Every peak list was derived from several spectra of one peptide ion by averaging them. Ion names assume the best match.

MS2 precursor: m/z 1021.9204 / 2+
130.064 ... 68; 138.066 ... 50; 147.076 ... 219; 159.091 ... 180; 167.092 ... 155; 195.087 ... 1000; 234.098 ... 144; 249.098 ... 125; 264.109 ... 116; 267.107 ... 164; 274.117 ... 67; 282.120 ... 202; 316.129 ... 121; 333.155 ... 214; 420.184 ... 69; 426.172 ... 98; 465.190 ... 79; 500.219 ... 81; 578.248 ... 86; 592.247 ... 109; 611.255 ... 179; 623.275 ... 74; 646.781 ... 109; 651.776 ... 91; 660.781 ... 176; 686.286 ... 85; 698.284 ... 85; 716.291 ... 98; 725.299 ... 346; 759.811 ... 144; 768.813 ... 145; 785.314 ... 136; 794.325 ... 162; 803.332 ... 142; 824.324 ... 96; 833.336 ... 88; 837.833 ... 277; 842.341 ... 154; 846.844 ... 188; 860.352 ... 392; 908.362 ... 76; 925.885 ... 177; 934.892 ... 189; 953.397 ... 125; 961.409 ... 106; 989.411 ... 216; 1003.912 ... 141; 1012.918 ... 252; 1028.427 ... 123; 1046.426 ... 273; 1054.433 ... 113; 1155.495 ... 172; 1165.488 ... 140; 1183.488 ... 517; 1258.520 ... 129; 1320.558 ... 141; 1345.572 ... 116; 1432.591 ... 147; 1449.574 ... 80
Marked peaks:
147.076: y1
333.155: y2
420.184: y3
860.352: y7
1054.433: y9
1258.520: y11
1345.572: y12
1432.591: y13
953.397: y19++
195.087: b2
282.120: b3
426.172: b5
611.255: b7
698.284: b8
785.314: b9
842.341: b10
989.411: b11
1046.426: b12
1183.488: b13
592.247: b13++
1320.558: b14
660.781: b14++
1449.574: b15
725.299: b15++
768.813: b16++
316.129: y2-NH3
264.109: b3-H2O
465.190: b6-H2O
824.324: b10-H2O
1028.427: b12-H2O
1165.488: b13-H2O
651.776: b14-H2O++
716.291: b15-H2O++
759.811: b16-H2O++
803.332: b17-H2O++
846.844: b18-H2O++
167.092: a2
961.409: a11
1155.495: a13
1012.918: precursor-H2O++
249.098: internal HE-H2O
267.107: internal HE
274.117: internal SW
159.091: imm W
Matches: {"HGSGSGQSSGFGHHESSSWQ": 0.99}
Modified residues: none
Chemical formula: C84H115N29O32
Monoisotopic mass: 2041.8263 Da
Intensity explained: 81%
Cleavages seen: 17 of 19
Organism: Homo sapiens

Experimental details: Organism(s): Homo sapiens. Precursor fragmentation: HCD.